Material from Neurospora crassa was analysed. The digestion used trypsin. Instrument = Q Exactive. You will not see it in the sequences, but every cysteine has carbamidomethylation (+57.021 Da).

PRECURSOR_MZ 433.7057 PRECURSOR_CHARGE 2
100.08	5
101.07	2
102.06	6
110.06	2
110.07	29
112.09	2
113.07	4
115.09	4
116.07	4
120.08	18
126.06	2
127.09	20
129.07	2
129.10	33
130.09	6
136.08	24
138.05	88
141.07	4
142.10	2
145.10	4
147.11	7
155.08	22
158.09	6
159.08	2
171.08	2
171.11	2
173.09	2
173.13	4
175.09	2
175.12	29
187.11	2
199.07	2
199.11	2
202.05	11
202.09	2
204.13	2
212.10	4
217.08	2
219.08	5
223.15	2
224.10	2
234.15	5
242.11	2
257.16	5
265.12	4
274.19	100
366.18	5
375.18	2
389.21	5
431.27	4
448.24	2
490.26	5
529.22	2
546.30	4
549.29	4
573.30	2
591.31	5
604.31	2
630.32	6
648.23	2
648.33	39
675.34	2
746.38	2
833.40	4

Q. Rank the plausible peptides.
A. AM(+15.99)GTTDVR [almost certain]

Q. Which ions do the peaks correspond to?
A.
- 112.09: immonium R-NH3
- 155.08: b2-CH4SO
- 158.09: y1-NH3
- 175.12: y1
- 212.10: b3-CH4SO
- 219.08: b2
- 257.16: y2-NH3
- 274.19: y2
- 389.21: y3
- 490.26: y4
- 529.22: b6-CH4SO
- 573.30: y5-H2O
- 591.31: y5
- 630.32: y6-H2O
- 648.33: y6

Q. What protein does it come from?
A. 60s ribosomal protein (NCU08344, Q7RW15), residues 54 to 61.

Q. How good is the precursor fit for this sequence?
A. +0.6 ppm, based on a calculated m/z of 433.7055.

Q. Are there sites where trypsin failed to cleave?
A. No site was missed.